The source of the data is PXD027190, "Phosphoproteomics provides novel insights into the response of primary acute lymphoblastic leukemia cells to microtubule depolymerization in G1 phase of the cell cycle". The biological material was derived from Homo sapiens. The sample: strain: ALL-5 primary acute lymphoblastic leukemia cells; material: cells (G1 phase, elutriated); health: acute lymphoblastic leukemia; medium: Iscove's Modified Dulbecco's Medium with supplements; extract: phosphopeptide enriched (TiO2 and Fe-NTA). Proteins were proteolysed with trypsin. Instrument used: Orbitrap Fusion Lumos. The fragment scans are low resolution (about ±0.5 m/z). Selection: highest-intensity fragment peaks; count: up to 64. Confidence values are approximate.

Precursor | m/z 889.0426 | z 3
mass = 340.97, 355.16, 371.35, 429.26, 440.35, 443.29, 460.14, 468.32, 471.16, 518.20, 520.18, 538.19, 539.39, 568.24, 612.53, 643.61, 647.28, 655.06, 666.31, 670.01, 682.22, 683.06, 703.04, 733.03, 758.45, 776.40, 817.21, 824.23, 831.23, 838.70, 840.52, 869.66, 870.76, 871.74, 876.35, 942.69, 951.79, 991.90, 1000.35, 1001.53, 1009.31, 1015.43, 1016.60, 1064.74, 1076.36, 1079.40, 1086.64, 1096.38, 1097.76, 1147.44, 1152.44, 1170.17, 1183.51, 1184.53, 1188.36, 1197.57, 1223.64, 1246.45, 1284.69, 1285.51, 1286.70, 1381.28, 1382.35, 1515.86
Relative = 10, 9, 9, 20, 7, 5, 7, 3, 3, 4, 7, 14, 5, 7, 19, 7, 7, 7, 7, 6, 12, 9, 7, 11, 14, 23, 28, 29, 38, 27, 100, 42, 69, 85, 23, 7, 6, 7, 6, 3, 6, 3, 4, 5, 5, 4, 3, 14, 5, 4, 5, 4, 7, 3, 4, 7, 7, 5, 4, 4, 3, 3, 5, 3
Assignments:
| m/z | ion |
|---|---|
| 371.35 | y3 |
| 440.35 | y4-H3PO4 |
| 520.18 | y4-H2O |
| 538.19 | y4 |
| 568.24 | y5-H3PO4 |
| 612.53 | b10^2 |
| 666.31 | y5 |
| 682.22 | b12-H2O^2 |
| 733.03 | b13-H2O^2 |
| 776.40 | b14-H2O^2 |
| 876.35 | y7-H2O |
| 1009.31 | y8 |
| 1015.43 | y19^2 |
| 1079.40 | y9-NH3 |
| 1096.38 | y9 |
| 1147.44 | b21-H3PO4^2 |
| 1152.44 | b9 |
| 1183.51 | y10 |
| 1184.53 | y10 13C |
| 1223.64 | b10 |
| 1284.69 | y11 |
| 1285.51 | y11 13C |
Call: [TMT6plex]-M[Oxidation]GSDGESDQASATSSDEVQS[Phospho]PVR (prob. 0.90)
Modified residues: a TMT 6/10/11-plex tag on the N-terminus, oxidation on M1 and phosphorylation on S20 | Formula: C98[13C]4H167N29[15N]O49PS | Matched intensity: 24% | Backbone bonds with an ion: 10 of 22 | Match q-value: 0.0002 | Organism: Homo sapiens | Precursor neutral mass: 2664.106 Da